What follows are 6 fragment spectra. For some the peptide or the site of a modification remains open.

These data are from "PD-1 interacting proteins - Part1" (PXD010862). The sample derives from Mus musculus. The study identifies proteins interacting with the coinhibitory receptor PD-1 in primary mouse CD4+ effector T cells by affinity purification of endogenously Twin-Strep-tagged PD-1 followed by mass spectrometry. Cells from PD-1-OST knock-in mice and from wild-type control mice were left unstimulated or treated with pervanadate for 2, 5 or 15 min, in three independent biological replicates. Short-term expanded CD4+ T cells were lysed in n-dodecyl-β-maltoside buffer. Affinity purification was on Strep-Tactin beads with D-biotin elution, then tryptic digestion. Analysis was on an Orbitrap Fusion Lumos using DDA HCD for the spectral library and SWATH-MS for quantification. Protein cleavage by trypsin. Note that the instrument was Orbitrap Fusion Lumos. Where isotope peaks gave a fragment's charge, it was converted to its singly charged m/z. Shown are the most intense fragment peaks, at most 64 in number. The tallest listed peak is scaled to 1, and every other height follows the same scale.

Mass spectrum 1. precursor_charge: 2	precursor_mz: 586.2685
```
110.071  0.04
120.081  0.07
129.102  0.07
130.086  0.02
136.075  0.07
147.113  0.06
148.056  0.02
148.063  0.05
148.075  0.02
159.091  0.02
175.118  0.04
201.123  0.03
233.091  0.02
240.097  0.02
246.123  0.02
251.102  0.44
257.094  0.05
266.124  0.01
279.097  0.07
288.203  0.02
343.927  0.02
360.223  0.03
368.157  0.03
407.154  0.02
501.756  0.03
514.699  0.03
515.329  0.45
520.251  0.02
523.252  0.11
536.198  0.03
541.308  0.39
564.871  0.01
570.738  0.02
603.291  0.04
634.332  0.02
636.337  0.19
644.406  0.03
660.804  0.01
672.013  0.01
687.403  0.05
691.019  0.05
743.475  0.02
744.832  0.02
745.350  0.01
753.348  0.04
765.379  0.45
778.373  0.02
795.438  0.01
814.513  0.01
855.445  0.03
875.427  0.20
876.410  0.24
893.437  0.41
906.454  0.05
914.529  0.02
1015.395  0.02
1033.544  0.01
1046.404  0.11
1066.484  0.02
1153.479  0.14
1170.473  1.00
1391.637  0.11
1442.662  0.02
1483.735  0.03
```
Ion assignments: 129.102 [y1-H2O], 130.086 [y1-NH3], 136.075 [immonium Y], 147.113 [y1], 251.102 [a2], 279.097 [b2], 360.223 [y3], 407.154 [b3], 523.252 [y4], 536.198 [b4], 636.337 [y5], 765.379 [y6], 875.427 [y7-H2O], 876.410 [y7-NH3], 893.437 [y7]
Possible sequences:
#1 DYQELM[Dioxidation]NVK, 90%
Mass error: -0.2 ppm
Protein's organism: Homo sapiens

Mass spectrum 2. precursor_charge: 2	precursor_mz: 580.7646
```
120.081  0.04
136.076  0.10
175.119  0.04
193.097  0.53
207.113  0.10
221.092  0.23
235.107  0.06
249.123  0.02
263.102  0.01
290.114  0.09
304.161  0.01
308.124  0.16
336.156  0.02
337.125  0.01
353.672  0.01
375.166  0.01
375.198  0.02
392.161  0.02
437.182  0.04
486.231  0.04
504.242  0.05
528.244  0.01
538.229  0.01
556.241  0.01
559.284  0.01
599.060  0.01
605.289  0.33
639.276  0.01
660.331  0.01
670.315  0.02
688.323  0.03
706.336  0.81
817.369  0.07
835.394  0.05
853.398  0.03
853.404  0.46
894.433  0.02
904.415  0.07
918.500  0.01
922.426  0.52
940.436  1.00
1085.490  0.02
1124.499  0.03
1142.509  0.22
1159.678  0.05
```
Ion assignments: 120.081 [immonium F], 136.076 [immonium Y], 175.119 [y1], 193.097 [a2], 207.113 [int. SF-CO], 221.092 [b2], 235.107 [int. SF], 249.123 [int. FT], 290.114 [b3-H2O], 304.161 [y2], 308.124 [b3], 336.156 [int. SFT], 353.672 [y6^2+], 375.198 [y3], 437.182 [b4-H2O], 486.231 [y4-H2O], 504.242 [y4], 528.244 [a5], 538.229 [b5-H2O], 556.241 [b5], 605.289 [y5], 639.276 [b6-H2O], 688.323 [y6-H2O], 706.336 [y6], 835.394 [y7-H2O], 853.404 [y7], 922.426 [y8-H2O], 940.436 [y8], 1085.490 [y9-H2O]
Possible sequences:
#1 GYSFTTT[Formyl]AER, 90%
Mass error: +0.1 ppm

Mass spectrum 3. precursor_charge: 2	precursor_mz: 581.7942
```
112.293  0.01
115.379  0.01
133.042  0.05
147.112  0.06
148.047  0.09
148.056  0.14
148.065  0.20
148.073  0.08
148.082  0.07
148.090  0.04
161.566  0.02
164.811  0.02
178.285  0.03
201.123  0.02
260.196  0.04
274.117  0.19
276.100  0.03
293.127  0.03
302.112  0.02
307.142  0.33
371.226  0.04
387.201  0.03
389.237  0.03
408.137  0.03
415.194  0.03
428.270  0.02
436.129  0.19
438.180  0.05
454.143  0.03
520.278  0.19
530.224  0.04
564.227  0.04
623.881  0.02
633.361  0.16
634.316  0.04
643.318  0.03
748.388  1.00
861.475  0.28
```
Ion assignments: 147.112 [y1], 260.196 [y2], 274.117 [a3], 302.112 [b3], 371.226 [y3-H2O], 387.201 [a4], 389.237 [y3], 415.194 [b4], 520.278 [y4], 530.224 [b5], 633.361 [y5], 748.388 [y6], 861.475 [y7]
Possible sequences:
#1 D[Dehydrated]GFIDLMELK, 85%
Mass error: -0.1 ppm

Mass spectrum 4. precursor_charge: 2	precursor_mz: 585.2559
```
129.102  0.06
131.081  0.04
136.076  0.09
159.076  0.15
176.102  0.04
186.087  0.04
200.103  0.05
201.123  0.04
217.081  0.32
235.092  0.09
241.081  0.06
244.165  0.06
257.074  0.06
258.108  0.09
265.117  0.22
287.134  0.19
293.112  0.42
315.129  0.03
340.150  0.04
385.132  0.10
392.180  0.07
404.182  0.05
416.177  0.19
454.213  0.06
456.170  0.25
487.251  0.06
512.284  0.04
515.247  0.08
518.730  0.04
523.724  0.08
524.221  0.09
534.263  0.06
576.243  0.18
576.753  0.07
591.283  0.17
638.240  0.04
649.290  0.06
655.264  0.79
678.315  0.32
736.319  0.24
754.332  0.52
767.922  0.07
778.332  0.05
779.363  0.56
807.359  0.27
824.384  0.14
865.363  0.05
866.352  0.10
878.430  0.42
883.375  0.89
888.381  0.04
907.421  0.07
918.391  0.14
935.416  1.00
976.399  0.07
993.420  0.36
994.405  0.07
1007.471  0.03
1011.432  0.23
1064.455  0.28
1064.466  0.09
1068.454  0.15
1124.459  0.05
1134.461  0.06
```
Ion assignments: 131.081 [a2], 159.076 [b2], 186.087 [int. GQ], 200.103 [int. AQ], 257.074 [y2], 258.108 [int. QE], 287.134 [b3], 315.129 [int. GQE], 385.132 [y3], 416.177 [b4], 456.170 [y4], 487.251 [a5], 515.247 [b5], 576.243 [precursor-H2O^2+], 638.240 [y6-NH3], 655.264 [y6], 736.319 [y7-H2O], 754.332 [y7], 865.363 [y8-H2O], 866.352 [y8-NH3], 883.375 [y8], 993.420 [y9-H2O], 994.405 [y9-NH3], 1011.432 [y9], 1064.466 [b10], 1068.454 [y10]
Possible sequences:
#1 TGQEVAQAQES, carrying a sodium ion in place of a proton (+21.982 Da) at an undetermined site, 90%
Protein's organism: Mus musculus

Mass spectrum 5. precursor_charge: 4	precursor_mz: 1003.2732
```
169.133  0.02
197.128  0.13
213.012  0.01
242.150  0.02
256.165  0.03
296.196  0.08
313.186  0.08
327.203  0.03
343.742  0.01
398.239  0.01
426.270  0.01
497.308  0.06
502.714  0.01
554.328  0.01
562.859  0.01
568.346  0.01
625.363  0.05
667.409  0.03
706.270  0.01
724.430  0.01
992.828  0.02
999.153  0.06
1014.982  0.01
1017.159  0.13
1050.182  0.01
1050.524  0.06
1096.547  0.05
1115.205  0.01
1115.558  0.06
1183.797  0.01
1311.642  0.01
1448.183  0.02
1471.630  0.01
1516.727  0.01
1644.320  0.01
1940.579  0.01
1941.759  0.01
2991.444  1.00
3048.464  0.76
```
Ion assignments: 169.133 [int. VP-CO], 197.128 [int. VP], 242.150 [b2], 256.165 [int. AIA], 296.196 [int. VPV], 313.186 [b3], 327.203 [int. AIAA], 426.270 [b4], 497.308 [b5], 568.346 [b6], 625.363 [b7], 724.430 [b8], 2991.444 [y27]
Possible sequences:
#1 [Carbamidomethyl]-AIAIAAGVPVVPGTDSPISSLHEAHEFSNTYGFPIIFK, 40%

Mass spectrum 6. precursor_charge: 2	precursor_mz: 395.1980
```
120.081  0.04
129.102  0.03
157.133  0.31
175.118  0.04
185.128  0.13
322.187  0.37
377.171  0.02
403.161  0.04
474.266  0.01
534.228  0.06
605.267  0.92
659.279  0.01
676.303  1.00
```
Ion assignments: 120.081 [immonium F], 157.133 [a2], 175.118 [y1], 185.128 [b2], 322.187 [y2], 534.228 [y4], 605.267 [y5], 659.279 [y6-NH3], 676.303 [y6]
Possible sequences:
#1 LAAD[Dehydrated]DFR, 45%
#2 LAADD[Dehydrated]FR, 45%